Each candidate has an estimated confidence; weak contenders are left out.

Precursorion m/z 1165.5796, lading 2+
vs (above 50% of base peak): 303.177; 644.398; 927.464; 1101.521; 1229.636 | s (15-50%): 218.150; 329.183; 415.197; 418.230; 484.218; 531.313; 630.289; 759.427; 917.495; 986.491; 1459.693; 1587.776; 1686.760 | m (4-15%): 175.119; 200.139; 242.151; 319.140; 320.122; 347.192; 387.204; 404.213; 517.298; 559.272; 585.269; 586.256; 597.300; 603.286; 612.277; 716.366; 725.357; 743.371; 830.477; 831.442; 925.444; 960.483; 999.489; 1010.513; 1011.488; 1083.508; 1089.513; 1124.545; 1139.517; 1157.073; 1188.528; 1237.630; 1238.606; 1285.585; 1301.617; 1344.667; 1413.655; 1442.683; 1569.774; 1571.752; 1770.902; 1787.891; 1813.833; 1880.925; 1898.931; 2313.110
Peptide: NGFIQSLKDDPSQST(-18.01)NVLGEAK
ID confidence: 0.15
Other candidates: NGFIQSLKDDPSQS(-18.01)TNVLGEAK, probability 0.10; NGFIQSLKDD(-18.01)PSQSTNVLGEAK, probability 0.10
The site of the modification is ambiguous.
Annotated peaks for the leading candidate:
y(2): 218.15
y(3): 347.19
y(4): 404.21
y(5): 517.30
y(14): 1442.68
y(17): 1770.90
y(18): 1898.93
b(3): 319.14
y(2)-H2O: 200.14
y(3)-H2O: 329.18
y(18)-H2O: 1880.93
b(4)-NH3: 415.20
b(6)-NH3: 630.29
b(7)-NH3: 743.37
b(9)-NH3: 986.49
b(10)-NH3: 1101.52
b(13)-NH3: 1413.66
prec-NH3++: 1157.07

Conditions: Biological source: Saccharomyces cerevisiae. Recorded for this sample: material: cell lysate; extract: GFP-Trap immunoprecipitate. The digestion used trypsin. The spectra were recorded on Q Exactive HF. Processing: isotope clusters collapsed and converted to charge 1; other peaks left as measured.